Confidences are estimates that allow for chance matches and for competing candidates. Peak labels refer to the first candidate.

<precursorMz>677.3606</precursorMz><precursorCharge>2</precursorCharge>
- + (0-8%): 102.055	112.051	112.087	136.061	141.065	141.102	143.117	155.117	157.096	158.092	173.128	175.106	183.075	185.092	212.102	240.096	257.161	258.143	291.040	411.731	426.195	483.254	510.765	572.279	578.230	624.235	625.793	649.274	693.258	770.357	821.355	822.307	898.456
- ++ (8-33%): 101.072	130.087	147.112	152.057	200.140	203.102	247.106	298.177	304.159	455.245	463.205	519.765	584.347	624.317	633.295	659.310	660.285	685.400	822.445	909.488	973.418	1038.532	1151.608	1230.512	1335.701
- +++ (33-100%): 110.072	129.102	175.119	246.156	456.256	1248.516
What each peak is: y1 +R at 175.119, y4 +PSP at 456.256, y5 +K at 584.347, y6 +T at 685.400, y7 +H at 822.445, y7 2+ at 411.731, y8 +S at 909.488, y8 2+ at 455.245, y9 +E at 1038.532, y9 2+ at 519.765, y10 +I at 1151.608, b2 +TT at 203.102, b7 at 770.357, b8 +K at 898.456, y1-NH3 at 158.092, y9-H2O 2+ at 510.765, b2-H2O at 185.092, b3-H2O at 298.177, a2 at 175.106, immonium E at 102.055, immonium H at 110.072, immonium R-NH3 at 112.087
Putative peptide: TTIESHTKPSPR
Estimated probability: 99%
Other possibilities: nothing close
Formula: C57H96N18O20; Theoretical neutral mass: 1352.7048 Da; Explained intensity: 36%; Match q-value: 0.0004; Protein match: Nuclear pore complex protein Nup214 (Nup214, Q80U93); Position in protein: 913-924

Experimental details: Sample source (organism): Mus musculus. The sample: strain: NOD; material: pancreatic islets. The protease used was trypsin. Tandem mass spectra were obtained on timsTOF. The software merged each recognised isotope cluster into one peak at charge 1.